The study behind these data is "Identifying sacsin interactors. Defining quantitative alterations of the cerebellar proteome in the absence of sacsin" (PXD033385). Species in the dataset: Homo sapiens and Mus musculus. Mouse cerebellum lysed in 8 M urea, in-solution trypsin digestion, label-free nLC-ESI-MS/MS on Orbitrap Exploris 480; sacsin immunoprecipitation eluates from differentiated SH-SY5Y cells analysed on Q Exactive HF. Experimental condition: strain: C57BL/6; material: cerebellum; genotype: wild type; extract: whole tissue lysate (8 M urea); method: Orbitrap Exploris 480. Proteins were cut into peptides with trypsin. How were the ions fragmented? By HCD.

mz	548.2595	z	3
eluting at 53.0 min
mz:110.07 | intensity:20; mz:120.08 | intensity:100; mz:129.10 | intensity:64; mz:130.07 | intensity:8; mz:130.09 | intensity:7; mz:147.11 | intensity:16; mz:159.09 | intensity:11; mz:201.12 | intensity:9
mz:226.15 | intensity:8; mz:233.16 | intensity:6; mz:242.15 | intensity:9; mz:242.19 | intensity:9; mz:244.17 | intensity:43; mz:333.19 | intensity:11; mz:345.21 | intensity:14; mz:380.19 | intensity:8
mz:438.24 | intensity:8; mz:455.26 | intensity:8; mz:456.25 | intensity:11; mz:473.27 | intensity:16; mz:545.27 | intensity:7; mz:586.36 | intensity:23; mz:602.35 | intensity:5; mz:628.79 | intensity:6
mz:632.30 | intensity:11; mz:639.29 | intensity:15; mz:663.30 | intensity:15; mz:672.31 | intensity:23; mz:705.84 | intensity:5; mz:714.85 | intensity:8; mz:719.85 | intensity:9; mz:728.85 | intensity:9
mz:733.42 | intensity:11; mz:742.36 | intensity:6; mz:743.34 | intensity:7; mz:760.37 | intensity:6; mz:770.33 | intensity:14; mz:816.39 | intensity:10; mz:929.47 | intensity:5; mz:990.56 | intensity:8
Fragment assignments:
147.11: y1
333.19: y2
545.27: y4
632.30: y5
760.37: y6
380.19: b3
639.29: b5
770.33: b6
129.10: y1-H2O
130.09: y1-NH3
743.34: y6-NH3
110.07: imm H
159.09: imm W
Peptide call: EHIMQMLQSPDWK
Certainty: high, 99%
Mods: none
Monoisotopic mass: 1641.7643 Da
Explained intensity: 33%
Measured neutral mass: 1641.757 Da
Likely also present: LKGEM[Oxidation]MDLQHGSLFLQTPK/4 at m/z 548.03, with b2 242.19, y2 244.17, y3 345.21, y4 473.27, y5 586.36, y6 733.42, y9 990.56